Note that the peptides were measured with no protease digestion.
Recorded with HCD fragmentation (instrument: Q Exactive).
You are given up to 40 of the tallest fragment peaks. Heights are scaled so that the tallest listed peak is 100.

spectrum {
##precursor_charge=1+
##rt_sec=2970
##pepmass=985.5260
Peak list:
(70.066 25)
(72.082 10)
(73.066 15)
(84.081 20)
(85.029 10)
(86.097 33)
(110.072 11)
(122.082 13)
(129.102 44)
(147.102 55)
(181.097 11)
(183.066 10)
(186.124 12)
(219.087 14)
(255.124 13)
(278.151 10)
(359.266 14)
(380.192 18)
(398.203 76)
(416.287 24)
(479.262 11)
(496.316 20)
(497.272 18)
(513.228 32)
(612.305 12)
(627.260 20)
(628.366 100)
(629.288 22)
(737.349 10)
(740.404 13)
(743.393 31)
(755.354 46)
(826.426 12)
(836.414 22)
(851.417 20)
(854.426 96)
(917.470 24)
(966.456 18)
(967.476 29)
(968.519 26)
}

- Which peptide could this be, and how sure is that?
  1) LEDPDGKVL	probable

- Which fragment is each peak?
  359.27 = y3, 416.29 = y4, 628.37 = y6, 743.39 = y7, 627.26 = b6, 755.35 = b7, 854.43 = b8, 737.35 = b7-H2O, 836.41 = b8-H2O, 826.43 = a8, 186.12 = GK internal, 398.20 = PDGK internal, 497.27 = PDGKV internal, 70.07 = Imm-P, 72.08 = Imm-V, 84.08 = Imm-K-NH3, 86.10 = Imm-L/I

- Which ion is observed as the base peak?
  m/z 628.366: y6, the last 6 residues (PDGKVL), charge 1+.

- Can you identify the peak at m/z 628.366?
  The identity of the m/z 628.366 peak is y6: the last 6 residues (PDGKVL), charge 1+.

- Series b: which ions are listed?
  b6, b7 and b8.